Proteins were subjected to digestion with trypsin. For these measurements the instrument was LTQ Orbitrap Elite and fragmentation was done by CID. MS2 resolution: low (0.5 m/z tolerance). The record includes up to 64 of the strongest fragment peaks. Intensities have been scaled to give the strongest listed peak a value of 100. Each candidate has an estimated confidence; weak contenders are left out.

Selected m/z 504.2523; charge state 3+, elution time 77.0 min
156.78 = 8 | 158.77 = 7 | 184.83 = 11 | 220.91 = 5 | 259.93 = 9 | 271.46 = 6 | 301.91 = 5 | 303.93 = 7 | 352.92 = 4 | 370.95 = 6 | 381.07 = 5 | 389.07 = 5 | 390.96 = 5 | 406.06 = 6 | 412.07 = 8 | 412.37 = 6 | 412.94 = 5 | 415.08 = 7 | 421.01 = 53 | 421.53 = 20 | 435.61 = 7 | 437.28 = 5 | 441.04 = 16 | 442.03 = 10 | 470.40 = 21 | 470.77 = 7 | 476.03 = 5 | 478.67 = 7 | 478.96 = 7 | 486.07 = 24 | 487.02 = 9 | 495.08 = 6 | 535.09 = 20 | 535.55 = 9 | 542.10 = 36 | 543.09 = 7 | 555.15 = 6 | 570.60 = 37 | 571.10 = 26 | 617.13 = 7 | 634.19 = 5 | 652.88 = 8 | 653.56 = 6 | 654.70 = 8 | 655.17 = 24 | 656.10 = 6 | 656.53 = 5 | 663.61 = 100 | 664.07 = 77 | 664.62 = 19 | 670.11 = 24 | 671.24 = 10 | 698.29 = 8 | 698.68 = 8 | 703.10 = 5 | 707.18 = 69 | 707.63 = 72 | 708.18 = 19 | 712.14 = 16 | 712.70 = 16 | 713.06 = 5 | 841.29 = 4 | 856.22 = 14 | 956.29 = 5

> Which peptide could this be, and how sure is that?
PSWAIDWLTHER
Certainty: 99%

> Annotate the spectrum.
184.83: b2+, 220.91: y3++, 271.46: y4++, 303.93: y2+, 370.95: b3+, 412.07: y6-H2O++, 421.01: y6++, 441.04: y3+, 478.67: y7++, 535.09: y8++, 542.10: y4+, 543.09: y4+ isotope, 555.15: b5+, 570.60: y9++, 655.17: y5+, 656.10: y5+ isotope, 663.61: y10++, 670.11: b6+, 671.24: b6+ isotope, 707.63: y11++, 841.29: y6+, 856.22: b7+, 956.29: y7+

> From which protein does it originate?
Alpha-hydroxy-acid oxidizing protein (GUK36_13965, A0A444IIS9, Rhizobium leguminosarum), residues 193 to 204; it is shared, with other genes numbering 14.

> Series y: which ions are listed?
y2, y3, y4, y5, y6, y7, y8, y9, y10 and y11.

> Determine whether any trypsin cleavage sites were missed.
No.